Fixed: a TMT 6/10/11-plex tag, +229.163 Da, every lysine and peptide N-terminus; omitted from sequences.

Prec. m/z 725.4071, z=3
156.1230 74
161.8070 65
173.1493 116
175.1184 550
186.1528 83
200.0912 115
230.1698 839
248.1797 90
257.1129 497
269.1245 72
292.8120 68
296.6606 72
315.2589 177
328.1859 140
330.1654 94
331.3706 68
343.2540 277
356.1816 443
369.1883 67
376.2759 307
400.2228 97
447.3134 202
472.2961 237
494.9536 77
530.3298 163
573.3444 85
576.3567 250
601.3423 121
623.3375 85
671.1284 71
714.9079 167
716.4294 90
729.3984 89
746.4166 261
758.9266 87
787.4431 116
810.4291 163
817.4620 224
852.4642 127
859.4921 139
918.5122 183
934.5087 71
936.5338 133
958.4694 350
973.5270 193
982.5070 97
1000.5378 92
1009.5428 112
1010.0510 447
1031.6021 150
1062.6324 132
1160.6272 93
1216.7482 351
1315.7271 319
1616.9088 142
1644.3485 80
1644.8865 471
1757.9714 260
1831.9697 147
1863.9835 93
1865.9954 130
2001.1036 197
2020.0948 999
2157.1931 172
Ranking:
* IEEQNDKISELIER - 99%
Modified residues: only the fixed ones; Formula: C88[13C]8H162N22[15N]2O32; Theoretical neutral mass: 2173.1996 Da; Measured neutral mass: 2173.199 Da
Annotation: 175.1184 y1, 230.1698 intact tag, 315.2589 a1, 330.1654 int(ISE), 343.2540 b1, 400.2228 y3-17, 472.2961 b2, 530.3298 y4, 573.3444 a3, 601.3423 b3, 714.9079 b8(2+), 729.3984 b4, 787.4431 y11(2+), 859.4921 y7, 958.4694 b6, 1216.7482 y8, 1315.7271 b7, 1644.8865 b10, 1757.9714 b11, 1831.9697 y13

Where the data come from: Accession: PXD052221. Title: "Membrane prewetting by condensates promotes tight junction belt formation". The sample was taken from Canis lupus familiaris. Cleaved with trypsin. Measurements were performed with Orbitrap Fusion Lumos as the instrument.